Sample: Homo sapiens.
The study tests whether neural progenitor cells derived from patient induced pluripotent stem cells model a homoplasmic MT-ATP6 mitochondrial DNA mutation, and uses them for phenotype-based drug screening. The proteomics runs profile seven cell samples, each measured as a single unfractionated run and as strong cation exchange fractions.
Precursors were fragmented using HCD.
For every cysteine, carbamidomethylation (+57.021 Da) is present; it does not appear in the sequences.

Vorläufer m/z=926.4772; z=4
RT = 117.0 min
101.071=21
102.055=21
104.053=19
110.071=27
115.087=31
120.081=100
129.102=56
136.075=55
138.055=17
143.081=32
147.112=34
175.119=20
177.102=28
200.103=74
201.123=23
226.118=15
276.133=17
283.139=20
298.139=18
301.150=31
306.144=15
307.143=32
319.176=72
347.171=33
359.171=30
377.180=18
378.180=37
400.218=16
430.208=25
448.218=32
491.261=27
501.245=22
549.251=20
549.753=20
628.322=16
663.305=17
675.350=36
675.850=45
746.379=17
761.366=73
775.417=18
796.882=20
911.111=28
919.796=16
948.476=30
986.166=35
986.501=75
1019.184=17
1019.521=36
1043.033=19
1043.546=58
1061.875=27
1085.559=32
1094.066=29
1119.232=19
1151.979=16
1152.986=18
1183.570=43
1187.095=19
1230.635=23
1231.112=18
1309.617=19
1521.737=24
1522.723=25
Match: AAGFTAQVIILNHPGQISAGYAPVLDCHTAHIACK via the M+1 peak
Match confidence: fairly high
Elemental formula: C164H257N47O47S2
Theoretical neutral mass: 3700.8606 Da
Share of listed intensity explained: 71%
Bonds covered: 18 of 34
Protein match: Elongation factor 1-alpha 1 (EEF1A1, P68104)
Residues: 337-371
Taxon: Homo sapiens
Stretches of unproven order: I10-H13, P14-Y21, P23-V24, L25-D26, C27-A30
Peaks accounted for: [(101.071, "imm(Q)"), (110.071, "imm(H)"), (115.087, "a2"), (120.081, "imm(F)"), (129.102, "y1-H2O"), (136.075, "imm(Y)"), (143.081, "b2"), (147.112, "y1"), (200.103, "b3"), (201.123, "int IS"), (276.133, "int AGF"), (283.139, "int PGQ"), (301.150, "int TAQ"), (306.144, "int GFT"), (307.143, "y2"), (319.176, "a4"), (347.171, "b4"), (377.180, "int AGFT"), (378.180, "y3"), (400.218, "int TAQV"), (430.208, "b5-H2O"), (448.218, "b5"), (491.261, "y4"), (501.245, "b6-H2O"), (549.251, "y9²⁺"), (549.753, "y9²⁺ isotope"), (628.322, "y5"), (663.305, "y11²⁺"), (746.379, "b8"), (761.366, "y13²⁺"), (796.882, "y14²⁺"), (948.476, "y26³⁺"), (986.166, "y27³⁺"), (986.501, "y27³⁺ isotope"), (1019.184, "y28³⁺"), (1019.521, "y28³⁺ isotope"), (1061.875, "y29³⁺"), (1085.559, "y30³⁺"), (1119.232, "y31³⁺"), (1183.570, "y22²⁺"), (1521.737, "y13")]